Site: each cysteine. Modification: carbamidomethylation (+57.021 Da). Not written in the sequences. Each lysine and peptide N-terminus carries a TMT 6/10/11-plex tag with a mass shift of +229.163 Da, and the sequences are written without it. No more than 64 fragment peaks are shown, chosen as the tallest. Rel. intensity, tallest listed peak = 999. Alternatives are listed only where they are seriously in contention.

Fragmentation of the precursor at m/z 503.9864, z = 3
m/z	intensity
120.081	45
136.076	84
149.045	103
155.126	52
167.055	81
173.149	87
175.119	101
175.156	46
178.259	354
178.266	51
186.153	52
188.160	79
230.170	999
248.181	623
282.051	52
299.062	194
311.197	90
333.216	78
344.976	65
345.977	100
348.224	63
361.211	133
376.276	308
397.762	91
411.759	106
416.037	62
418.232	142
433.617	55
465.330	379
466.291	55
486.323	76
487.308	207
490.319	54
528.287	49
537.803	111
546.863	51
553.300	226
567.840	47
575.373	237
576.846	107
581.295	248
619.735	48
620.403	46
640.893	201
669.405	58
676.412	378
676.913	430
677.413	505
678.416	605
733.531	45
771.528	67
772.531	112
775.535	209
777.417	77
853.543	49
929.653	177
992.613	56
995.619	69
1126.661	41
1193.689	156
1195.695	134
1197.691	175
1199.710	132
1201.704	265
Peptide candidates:
#1 MGYPVKK, 0.98
Mods: only the fixed ones; Chemical formula: C62[13C]12H123N12[15N]3O15S; Precursor error: +1.1 ppm; Bonds covered: 5 of 6; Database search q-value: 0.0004; Measured neutral mass: 1508.937 Da
Labelled peaks: 230.170 -> whole tag, 465.330 -> y4²⁺, 376.276 -> y1, 581.295 -> b3, 575.373 -> y6²⁺, 553.300 -> a3, 929.653 -> y4, 418.232 -> b2, 361.211 -> b1, 136.076 -> immonium Y, 333.216 -> a1, 777.417 -> b5, 546.863 -> y5²⁺, 567.840 -> b6²⁺, 733.531 -> y2

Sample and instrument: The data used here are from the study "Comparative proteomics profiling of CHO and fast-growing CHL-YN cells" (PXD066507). The sample material stems from Cricetulus griseus. Sample conditions: tmt channels: CHO-K1-IgG cells, CHL-YN-IgG cells, lung tissue (triplicates); fraction: 23. Digested with trypsin. Instrument = Orbitrap Fusion Lumos; fragmentation = HCD.